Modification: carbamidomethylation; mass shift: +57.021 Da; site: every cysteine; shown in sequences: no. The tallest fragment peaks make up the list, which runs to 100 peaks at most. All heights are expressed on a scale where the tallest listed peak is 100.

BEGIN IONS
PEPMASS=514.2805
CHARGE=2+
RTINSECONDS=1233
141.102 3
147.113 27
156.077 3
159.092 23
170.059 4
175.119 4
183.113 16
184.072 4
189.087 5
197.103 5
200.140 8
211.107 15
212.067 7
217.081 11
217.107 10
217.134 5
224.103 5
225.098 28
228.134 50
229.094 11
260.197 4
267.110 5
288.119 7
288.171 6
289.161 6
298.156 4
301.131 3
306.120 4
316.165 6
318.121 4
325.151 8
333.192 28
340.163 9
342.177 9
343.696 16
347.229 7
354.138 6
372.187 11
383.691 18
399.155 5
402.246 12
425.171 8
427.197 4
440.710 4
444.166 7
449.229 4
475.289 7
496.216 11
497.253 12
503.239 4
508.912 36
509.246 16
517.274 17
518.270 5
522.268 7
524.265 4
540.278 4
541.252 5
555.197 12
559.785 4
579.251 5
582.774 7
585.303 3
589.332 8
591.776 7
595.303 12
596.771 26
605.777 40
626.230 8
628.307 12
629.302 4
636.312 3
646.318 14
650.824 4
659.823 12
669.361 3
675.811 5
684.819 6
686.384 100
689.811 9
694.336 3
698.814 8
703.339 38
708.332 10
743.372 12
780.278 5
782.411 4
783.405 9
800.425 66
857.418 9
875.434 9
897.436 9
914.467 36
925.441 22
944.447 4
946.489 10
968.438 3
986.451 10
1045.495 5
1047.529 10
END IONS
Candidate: INNPNQSIK
Est. probability: 99%
Modifications: none
Molecular formula: C43H74N14O15
Bonds covered: 8 of 8
Protein: Armadillo repeat containing 10 (ARMC10, A0ABI0NM64)
Position in protein: 112-120
Residues the ladder does not order: none
Ion assignments: 147.11 = y1, 200.14 = a2, 211.11 = b2-NH3, 228.13 = b2, 260.20 = y2, 325.15 = b3-NH3, 340.16 = int. PNQ, 342.18 = b3, 343.70 = y6^2, 347.23 = y3, 427.20 = int. PNQS, 449.23 = y8-NH3^2, 475.29 = y4, 540.28 = int. PNQSI, 589.33 = y5, 669.36 = y6-NH3, 686.38 = y6, 782.41 = y7-H2O, 783.41 = y7-NH3, 800.43 = y7, 897.44 = y8-NH3, 914.47 = y8
Probable co-eluting peptide: HSEAATAQREEWK, charge 3, m/z 514.91; its peaks: 225.10 = b2, 333.19 = y2, 354.14 = b3, 496.22 = b5, 875.43 = y6, 1047.53 = y8

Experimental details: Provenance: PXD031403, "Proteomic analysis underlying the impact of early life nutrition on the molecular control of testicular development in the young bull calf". Organism: Bos taurus. Recorded for this sample: material: testes parenchyma. The digest was prepared with trypsin. The measurements used Q Exactive as the mass spectrometer and HCD for fragmentation.